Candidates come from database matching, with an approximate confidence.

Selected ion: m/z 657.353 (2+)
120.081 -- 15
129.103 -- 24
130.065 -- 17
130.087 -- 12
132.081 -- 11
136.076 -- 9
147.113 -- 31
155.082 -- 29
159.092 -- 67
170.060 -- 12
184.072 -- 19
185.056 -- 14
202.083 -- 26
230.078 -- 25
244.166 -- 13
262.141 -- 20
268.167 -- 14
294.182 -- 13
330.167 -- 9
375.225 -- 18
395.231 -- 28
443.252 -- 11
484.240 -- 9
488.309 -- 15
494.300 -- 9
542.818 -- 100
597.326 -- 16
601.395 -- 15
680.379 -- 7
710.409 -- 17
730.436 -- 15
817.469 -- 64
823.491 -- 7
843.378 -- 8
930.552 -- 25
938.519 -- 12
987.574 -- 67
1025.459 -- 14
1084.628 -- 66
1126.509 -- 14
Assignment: NDPGLSELLLDK
Confidence in the match: high, 99%
Mods: none
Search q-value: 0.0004
Neutral mass: 1312.691 Da
Order taken from the database: N1-D2
Annotation:
ion	m/z
y1	147.113
y2	262.141
y3	375.225
y4	488.309
y5	601.395
y6	730.436
y7	817.469
y8	930.552
y9	987.574
y10	1084.628
y10 2+	542.818
b2	230.078
y1-H2O	129.103
y1-NH3	130.087
a2	202.083
PG internal	155.082
PGL internal	268.167
LSE internal	330.167
LSEL internal	443.252
PGLSE internal	484.240
PGLSEL internal	597.326

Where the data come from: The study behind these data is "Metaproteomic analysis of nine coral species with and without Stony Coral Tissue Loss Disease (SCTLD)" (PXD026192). Proteins were subjected to digestion with trypsin. Tandem mass spectra were obtained on Orbitrap Fusion Lumos.